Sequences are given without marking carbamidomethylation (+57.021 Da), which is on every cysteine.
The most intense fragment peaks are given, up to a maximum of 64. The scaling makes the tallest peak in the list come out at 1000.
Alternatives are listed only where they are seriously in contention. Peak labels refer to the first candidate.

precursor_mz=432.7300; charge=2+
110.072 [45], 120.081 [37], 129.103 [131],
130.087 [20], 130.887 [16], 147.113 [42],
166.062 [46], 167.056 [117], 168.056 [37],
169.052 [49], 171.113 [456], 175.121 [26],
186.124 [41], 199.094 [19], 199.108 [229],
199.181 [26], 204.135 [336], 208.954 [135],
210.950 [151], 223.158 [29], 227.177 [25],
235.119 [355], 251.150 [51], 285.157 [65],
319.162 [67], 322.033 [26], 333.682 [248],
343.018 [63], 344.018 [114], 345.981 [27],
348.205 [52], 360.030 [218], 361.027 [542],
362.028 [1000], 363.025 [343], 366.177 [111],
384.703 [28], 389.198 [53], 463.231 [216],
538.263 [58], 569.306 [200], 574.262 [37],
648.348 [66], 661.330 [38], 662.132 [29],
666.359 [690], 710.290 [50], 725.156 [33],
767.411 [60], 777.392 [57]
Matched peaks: 147.11: y(1) | 204.14: y(2) | 319.16: y(3) | 569.31: y(5) | 285.16: y(5)²⁺ | 666.36: y(6) | 333.68: y(6)²⁺ | 767.41: y(7) | 199.11: b(2) | 661.33: b(6) | 129.10: y(1)-H2O | 130.09: y(1)-NH3 | 186.12: y(2)-H2O | 648.35: y(6)-H2O | 171.11: a(2) | 348.21: int(PHL) | 366.18: int(HLD) | 463.23: int(PHLD) | 110.07: H immonium
Candidates:
#1 PTPHLDGK, probability 90%
Mods: none | Bonds covered: 6 of 7 | Source protein: Peptidyl-prolyl cis-trans isomerase D (PPID, Q08752) | Residues: 138-145

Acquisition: Material from Homo sapiens was analysed. Fragmentation was carried out by HCD.